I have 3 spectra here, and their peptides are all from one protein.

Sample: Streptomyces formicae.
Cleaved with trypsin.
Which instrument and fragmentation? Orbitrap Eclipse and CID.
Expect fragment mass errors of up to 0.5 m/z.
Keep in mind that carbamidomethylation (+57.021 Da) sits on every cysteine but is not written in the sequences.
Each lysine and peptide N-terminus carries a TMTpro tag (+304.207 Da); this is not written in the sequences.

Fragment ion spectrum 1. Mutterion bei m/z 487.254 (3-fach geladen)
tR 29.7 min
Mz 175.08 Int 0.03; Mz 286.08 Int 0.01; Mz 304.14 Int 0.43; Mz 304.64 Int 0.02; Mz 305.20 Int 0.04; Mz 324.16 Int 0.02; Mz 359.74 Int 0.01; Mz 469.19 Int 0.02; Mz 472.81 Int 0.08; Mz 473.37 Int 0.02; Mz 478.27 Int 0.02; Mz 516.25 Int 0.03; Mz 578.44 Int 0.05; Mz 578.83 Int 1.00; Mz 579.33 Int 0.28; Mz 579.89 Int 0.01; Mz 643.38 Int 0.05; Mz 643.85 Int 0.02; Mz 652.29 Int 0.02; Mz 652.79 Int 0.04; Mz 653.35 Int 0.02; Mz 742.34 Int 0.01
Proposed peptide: RGEAPEPDER (prob. 0.99)
Assignments: y1 at 175.08, y2 at 304.14, b6²⁺ at 472.81, y4 at 516.25, b8²⁺ at 578.83, b9²⁺ at 643.38, y6 at 742.34

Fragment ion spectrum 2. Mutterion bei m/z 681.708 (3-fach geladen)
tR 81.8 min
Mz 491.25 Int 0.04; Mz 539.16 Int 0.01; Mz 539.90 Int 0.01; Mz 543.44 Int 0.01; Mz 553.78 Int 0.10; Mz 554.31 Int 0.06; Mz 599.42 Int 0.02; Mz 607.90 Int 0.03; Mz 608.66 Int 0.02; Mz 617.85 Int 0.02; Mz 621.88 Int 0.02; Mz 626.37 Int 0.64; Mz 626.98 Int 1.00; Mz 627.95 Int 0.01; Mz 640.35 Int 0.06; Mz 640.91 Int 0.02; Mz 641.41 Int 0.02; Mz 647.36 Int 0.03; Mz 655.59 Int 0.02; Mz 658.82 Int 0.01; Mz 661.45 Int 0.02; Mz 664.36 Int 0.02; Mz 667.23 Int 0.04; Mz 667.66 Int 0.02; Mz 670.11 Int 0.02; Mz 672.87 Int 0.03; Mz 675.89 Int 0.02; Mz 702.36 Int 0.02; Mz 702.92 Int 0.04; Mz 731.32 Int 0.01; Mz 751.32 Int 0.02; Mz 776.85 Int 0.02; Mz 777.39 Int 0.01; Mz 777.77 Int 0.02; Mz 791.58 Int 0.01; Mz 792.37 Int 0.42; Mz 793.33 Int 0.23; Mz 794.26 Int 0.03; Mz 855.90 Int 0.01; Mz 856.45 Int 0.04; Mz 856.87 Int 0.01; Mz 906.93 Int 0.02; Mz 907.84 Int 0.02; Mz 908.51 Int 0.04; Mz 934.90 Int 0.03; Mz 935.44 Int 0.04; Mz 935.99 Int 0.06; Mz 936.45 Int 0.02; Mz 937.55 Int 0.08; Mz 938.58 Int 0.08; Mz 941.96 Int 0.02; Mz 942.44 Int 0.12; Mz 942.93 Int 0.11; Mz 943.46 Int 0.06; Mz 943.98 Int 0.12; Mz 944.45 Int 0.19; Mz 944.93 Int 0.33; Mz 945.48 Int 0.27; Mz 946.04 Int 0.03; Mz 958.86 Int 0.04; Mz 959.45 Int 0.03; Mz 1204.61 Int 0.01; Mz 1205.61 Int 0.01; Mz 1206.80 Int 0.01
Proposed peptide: WWDGTRPSLPPLTGR (prob. 0.99)
Assignments: b1 at 491.25, b6²⁺ at 553.78, y12²⁺ at 626.37, y6 at 640.35, b3 at 792.37, b3 13C at 793.33, b14²⁺ at 934.90, y9 at 937.55

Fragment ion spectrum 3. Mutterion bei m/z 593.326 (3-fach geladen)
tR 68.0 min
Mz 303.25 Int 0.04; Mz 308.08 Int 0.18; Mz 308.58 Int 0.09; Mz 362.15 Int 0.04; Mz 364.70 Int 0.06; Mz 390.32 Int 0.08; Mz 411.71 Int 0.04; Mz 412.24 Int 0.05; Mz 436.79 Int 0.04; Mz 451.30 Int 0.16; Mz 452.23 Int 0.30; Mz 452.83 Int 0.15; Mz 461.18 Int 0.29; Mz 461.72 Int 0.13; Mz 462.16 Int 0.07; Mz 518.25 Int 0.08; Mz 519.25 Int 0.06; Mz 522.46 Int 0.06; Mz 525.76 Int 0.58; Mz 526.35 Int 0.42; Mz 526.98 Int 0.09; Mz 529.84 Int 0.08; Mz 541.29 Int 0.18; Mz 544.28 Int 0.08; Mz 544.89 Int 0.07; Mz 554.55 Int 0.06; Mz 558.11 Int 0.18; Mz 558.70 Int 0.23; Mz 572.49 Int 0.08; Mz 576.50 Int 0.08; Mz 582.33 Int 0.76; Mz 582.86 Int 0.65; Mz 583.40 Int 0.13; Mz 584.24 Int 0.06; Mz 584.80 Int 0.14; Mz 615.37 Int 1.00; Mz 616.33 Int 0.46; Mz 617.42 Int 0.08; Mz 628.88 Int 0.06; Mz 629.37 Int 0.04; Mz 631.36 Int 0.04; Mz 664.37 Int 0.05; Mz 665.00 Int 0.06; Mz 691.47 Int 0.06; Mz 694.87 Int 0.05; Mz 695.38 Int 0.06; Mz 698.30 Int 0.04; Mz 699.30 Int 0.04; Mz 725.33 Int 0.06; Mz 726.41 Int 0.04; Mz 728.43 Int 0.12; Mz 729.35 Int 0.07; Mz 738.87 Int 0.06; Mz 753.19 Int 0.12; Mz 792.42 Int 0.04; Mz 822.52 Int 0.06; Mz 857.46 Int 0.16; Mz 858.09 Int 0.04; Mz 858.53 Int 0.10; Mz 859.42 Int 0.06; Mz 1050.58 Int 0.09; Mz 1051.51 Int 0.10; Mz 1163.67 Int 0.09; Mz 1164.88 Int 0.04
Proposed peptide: TSLDTVELPGASGAR (prob. 0.99)
Assignments: y3 at 303.25, y7²⁺ at 308.08, y8²⁺ at 364.70, y4 at 390.32, y5 at 461.18, y6 at 518.25, b7²⁺ at 525.76, b8²⁺ at 582.33, y7 at 615.37, y7 13C at 616.33, b11²⁺ at 694.87, y8 at 728.43, y8 13C at 729.35, b5 at 822.52, y9 at 857.46, b7 at 1050.58, b8 at 1163.67

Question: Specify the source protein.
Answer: Aldehyde dehydrogenase (KY5_6966c, A0A291QKI1).

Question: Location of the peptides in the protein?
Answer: TSLDTVELPGASGAR (16-30), WWDGTRPSLPPLTGR (45-59), RGEAPEPDER (117-126).

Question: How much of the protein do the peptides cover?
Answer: 40 out of 388 residues (10%).